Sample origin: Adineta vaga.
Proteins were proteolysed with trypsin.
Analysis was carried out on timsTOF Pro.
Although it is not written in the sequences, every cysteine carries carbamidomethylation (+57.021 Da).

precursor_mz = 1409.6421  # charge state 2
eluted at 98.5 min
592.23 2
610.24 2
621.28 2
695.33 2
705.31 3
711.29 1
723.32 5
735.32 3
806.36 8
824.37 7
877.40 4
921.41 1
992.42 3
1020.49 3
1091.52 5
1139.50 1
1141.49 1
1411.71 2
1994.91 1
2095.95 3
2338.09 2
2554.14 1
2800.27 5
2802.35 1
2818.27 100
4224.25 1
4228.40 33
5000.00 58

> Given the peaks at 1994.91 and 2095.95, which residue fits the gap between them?
The gap amounts to 101.04; the matching residue is threonine (T) at residue mass 101.05.

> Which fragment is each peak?
y4 at 621.28; y5 at 735.32; y6 at 806.36; y7 at 877.40; y8 at 992.42; y9 at 1139.50; y17 at 1994.91; y18 at 2095.95; y20 at 2338.09; y22 at 2554.14; b5 at 610.24; b6 at 723.32; b7 at 824.37; b8 at 921.41; b5-H2O at 592.23; b6-H2O at 705.31; precursor at 2818.27

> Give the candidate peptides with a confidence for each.
TYTDELTPIASVCDLFDAANWMER (99%)

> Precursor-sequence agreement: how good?
The calculated value is m/z 1409.6386, and the resulting error is +2.5 ppm.

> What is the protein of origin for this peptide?
NADH dehydrogenase [ubiquinone] iron-sulfur protein 3, mitochondrial (XAT740_LOCUS50519, A0A816CD70, Adineta ricciae), residues 158 to 181.

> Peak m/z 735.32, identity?
What appears at m/z 735.32 is y5, namely the last 5 residues (NWMER), charge 1+.

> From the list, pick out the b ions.
b5, b6, b7 and b8.